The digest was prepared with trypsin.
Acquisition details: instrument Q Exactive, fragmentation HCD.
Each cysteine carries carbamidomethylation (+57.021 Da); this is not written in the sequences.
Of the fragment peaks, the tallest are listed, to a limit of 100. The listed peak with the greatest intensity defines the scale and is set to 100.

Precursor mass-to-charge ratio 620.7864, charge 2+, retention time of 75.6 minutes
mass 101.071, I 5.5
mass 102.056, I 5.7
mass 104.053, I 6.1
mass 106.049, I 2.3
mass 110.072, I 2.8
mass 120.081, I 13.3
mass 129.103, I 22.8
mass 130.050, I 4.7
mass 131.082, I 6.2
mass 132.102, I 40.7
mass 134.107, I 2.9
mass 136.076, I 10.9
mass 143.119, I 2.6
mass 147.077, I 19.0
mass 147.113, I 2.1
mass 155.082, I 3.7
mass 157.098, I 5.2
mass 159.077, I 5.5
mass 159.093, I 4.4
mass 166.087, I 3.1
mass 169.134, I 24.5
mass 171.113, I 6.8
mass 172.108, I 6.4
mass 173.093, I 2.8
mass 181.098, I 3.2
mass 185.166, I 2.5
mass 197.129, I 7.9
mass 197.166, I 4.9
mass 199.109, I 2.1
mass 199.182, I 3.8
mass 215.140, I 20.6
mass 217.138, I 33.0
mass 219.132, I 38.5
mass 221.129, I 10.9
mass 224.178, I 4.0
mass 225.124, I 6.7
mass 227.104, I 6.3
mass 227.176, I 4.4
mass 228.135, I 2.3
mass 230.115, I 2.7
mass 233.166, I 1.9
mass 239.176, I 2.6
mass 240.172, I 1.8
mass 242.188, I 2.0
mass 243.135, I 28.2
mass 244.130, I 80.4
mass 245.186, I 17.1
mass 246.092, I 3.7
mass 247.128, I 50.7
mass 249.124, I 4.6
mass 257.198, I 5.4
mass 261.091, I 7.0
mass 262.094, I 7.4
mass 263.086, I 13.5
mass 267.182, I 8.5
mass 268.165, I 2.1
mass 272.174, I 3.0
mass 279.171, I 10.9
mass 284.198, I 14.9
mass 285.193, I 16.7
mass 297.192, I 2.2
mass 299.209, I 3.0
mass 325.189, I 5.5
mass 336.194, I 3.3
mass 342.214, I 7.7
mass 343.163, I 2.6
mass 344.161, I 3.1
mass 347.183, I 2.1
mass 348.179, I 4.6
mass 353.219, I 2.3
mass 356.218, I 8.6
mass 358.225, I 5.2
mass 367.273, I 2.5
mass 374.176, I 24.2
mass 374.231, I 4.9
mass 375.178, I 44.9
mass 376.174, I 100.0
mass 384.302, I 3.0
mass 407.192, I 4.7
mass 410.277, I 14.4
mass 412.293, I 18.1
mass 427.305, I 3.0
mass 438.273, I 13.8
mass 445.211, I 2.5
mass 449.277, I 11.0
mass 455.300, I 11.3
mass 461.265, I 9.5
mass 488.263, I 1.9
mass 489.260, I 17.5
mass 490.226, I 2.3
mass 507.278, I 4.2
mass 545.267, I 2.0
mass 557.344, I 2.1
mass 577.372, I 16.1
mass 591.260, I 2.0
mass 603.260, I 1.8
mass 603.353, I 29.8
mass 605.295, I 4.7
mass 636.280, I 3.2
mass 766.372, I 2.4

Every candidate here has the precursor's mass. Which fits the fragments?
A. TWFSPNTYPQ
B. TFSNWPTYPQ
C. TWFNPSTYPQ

It's B: TFSNWPTYPQ. How many b and y ions match? 3 for A, 6 for B and 3 for C.

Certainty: high
Fragment matches: {"147.077": "y1 +Q", "244.130": "y2 +P", "407.192": "y3 +Y", "605.295": "y5 +PT", "249.124": "b2 +TF", "636.280": "b5 +SNW", "130.050": "y1-NH3", "227.104": "y2-NH3", "490.226": "y4-H2O", "221.129": "a2", "101.071": "immonium Q", "120.081": "immonium F", "136.076": "immonium Y", "159.093": "immonium W"}